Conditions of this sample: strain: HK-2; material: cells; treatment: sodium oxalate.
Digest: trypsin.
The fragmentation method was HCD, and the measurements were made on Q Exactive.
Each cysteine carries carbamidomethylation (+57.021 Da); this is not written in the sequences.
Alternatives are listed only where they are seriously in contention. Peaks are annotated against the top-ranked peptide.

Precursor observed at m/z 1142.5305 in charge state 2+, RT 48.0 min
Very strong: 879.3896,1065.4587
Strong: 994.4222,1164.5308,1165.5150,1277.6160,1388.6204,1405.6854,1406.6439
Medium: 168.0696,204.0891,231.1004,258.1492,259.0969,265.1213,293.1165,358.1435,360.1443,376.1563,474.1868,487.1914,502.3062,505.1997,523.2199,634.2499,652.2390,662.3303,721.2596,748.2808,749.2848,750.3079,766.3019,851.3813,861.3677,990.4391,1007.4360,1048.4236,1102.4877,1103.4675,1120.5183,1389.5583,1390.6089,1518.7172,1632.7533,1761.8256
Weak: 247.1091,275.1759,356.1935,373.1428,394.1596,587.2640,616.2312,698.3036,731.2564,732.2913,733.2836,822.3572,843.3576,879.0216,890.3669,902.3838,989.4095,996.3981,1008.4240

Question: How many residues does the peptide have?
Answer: The peptide has 19 residues.

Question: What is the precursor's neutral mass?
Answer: 2283.046 Da; that is (m/z − 1.00728) times 2.

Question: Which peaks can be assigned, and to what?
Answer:
231.1004: internal-TE
258.1492: y2-NH3
259.0969: internal-EE
265.1213: a2
275.1759: y2
293.1165: b2
356.1935: internal-NIQ
360.1443: internal-TEE
376.1563: b3-H2O
394.1596: b3
474.1868: internal-TEEN
502.3062: y4
505.1997: b4-H2O
634.2499: b5-H2O
652.2390: b5
662.3303: y5
748.2808: b6-H2O
766.3019: b6
822.3572: y6
851.3813: a7
861.3677: b7-H2O
879.3896: b7
989.4095: b8-H2O
994.4222: y8
1007.4360: b8
1048.4236: y9-NH3
1065.4587: y9
1102.4877: b9-H2O
1103.4675: b9-NH3
1120.5183: b9
1164.5308: y10
1277.6160: y11
1388.6204: b12-NH3
1405.6854: b12
1518.7172: y13
1632.7533: y14
1761.8256: y15

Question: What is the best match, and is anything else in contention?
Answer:
#1 EYTEENIQLVADGCCNLQK - 99%

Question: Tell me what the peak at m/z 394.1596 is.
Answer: m/z 394.1596: b3, the first 3 residues (EYT), charge 1+.